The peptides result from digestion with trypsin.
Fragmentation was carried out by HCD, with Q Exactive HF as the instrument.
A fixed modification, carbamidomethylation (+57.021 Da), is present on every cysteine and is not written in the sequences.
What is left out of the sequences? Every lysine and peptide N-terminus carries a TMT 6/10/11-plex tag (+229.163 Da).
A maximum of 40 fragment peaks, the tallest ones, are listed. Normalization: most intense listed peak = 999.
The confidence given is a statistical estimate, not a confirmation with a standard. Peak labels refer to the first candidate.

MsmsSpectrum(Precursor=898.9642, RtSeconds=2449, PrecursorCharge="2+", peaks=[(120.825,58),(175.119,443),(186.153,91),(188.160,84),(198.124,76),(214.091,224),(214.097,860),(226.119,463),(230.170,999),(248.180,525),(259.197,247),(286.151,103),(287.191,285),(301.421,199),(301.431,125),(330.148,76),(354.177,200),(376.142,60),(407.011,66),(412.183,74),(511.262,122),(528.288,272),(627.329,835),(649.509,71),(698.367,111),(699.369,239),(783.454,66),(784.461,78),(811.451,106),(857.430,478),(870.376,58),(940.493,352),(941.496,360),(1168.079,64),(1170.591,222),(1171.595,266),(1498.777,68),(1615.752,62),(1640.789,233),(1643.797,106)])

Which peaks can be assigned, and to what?
175.119 y1+ | 230.170 tag ion | 259.197 a1+ | 286.151 y2-NH3+ | 287.191 b1+ | 330.148 internal-PMT | 354.177 internal-PQQ | 412.183 internal-PQDA | 511.262 y4-NH3+ | 528.288 y4+ | 627.329 b4+ | 698.367 b5+ | 783.454 a6+ | 811.451 b6+ | 857.430 y7+ | 940.493 b7+ | 941.496 b7+ 13C | 1170.591 y10+ | 1171.595 y10+ 13C

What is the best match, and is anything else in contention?
GPQDALEPMTPQQR (very high)

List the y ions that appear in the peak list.
y1, y4, y7 and y10.

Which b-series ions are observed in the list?
b1, b4, b5, b6 and b7.

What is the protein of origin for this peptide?
Zinc finger RNA binding protein 2 (Zfr2, E9Q5M4), residues 793 to 806; it is shared, with other genes numbering 1.

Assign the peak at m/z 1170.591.
m/z 1170.591 = y10+; the last 10 residues (ALEPMTPQQR), charge 1+.